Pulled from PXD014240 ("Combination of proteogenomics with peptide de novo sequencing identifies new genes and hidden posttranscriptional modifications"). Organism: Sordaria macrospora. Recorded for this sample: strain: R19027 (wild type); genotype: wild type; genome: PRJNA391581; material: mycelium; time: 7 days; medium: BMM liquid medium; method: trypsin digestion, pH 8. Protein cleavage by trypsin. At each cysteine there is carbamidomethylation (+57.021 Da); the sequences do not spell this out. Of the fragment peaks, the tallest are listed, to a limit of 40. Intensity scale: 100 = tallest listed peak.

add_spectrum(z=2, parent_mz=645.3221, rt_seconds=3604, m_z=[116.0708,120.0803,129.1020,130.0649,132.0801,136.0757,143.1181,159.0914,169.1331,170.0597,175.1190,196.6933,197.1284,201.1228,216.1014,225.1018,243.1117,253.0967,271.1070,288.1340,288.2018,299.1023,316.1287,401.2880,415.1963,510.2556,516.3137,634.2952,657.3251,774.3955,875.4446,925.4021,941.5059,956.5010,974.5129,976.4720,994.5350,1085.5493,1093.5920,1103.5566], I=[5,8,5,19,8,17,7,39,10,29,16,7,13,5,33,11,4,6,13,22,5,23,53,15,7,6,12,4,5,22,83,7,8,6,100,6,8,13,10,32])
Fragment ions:
y(1): 175.1190
y(2): 288.2018
y(3): 401.2880
y(4): 516.3137
y(6): 774.3955
y(7): 875.4446
y(8): 974.5129
y(9): 1103.5566
b(2): 316.1287
b(3): 415.1963
y(8)-H2O: 956.5010
y(9)-H2O: 1085.5493
a(2): 288.1340
VT internal: 201.1228
immonium W: 159.0914
Candidate: WEVTEEDLLR (almost certain, 99%)
Mods: none
Formula: C57H88N14O20
Theoretical neutral mass: 1288.6299 Da
Backbone bonds with an ion: 8 of 9
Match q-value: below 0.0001
Protein's organism: Sordaria macrospora
Measured neutral mass: 1288.630 Da
Order not shown by the fragments: none